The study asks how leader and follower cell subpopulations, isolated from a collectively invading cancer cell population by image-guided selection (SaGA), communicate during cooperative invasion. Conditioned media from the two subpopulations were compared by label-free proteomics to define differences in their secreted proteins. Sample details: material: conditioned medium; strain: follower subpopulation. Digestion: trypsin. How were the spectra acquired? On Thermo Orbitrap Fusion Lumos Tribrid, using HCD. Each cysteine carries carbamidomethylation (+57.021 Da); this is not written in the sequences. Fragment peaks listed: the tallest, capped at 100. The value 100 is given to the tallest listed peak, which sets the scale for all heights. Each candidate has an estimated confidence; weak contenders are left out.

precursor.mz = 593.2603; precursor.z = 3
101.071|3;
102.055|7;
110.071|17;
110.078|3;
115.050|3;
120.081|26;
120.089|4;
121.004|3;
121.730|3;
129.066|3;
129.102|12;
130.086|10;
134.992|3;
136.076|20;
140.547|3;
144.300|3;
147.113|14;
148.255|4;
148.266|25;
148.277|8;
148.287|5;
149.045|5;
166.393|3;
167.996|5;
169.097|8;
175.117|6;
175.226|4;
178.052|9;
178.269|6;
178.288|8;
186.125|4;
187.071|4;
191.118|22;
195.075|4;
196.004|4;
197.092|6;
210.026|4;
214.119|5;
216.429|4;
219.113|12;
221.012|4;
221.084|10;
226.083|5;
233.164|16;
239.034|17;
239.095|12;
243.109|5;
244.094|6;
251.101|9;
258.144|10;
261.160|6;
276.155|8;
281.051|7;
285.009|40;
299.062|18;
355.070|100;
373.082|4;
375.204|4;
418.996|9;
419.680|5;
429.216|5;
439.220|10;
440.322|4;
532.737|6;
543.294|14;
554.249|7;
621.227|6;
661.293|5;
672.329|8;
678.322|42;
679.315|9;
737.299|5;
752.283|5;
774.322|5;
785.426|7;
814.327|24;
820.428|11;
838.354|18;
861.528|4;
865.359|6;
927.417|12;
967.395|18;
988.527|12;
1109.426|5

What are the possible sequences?
VNQENEHLMEDYEK [very strong]

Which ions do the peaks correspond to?
101.07 = imm Q | 102.06 = imm E | 110.07 = imm H | 129.10 = y_1-18 | 130.09 = y_1-17 | 136.08 = imm Y | 147.11 = y_1 | 186.13 = a_2 | 197.09 = b_2-17 | 214.12 = b_2 | 258.14 = y_2-18 | 276.16 = y_2 | 439.22 = y_3 | 532.74 = y_8^2+ | 554.25 = y_4 | 774.32 = y_12-17^2+ | 814.33 = y_6 | 927.42 = y_7

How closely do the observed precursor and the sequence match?
Taking 593.2614 as the calculated m/z, the error equals -1.9 ppm.

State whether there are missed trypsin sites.
Zero.

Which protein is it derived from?
Alpha-actinin-4 (ACTN4, O43707), residues 287 to 300.

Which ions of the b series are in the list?
b2.